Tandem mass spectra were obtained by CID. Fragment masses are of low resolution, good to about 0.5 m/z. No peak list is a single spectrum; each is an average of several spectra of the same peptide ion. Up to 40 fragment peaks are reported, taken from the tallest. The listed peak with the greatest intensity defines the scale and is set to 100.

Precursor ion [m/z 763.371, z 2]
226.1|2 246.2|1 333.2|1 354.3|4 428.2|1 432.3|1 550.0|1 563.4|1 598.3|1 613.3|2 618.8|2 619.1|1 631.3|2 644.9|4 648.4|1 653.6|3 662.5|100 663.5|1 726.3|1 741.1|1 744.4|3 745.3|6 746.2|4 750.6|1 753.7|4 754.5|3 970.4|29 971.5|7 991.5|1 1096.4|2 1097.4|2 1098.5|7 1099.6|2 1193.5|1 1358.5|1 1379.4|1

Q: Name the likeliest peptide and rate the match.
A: SDPQKPFYMVGEK
Assignment confidence: 99%
Close rivals: n/a

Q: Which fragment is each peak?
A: y3 = 333.2, y8 = 970.4, y9 = 1098.5, y11^2+ = 662.5, b10 = 1193.5, y8 isotope = 971.5, y9 isotope = 1099.6

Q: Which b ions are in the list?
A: b10.

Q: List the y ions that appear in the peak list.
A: y3, y8, y9 and y11.

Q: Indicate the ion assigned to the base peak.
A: The signal at m/z 662.5 is annotated y11^2+: the last 11 residues (PQKPFYMVGEK), charge 2+.

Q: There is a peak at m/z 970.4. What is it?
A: Ion y8 is the peak at m/z 970.4: the last 8 residues (PFYMVGEK), charge 1+.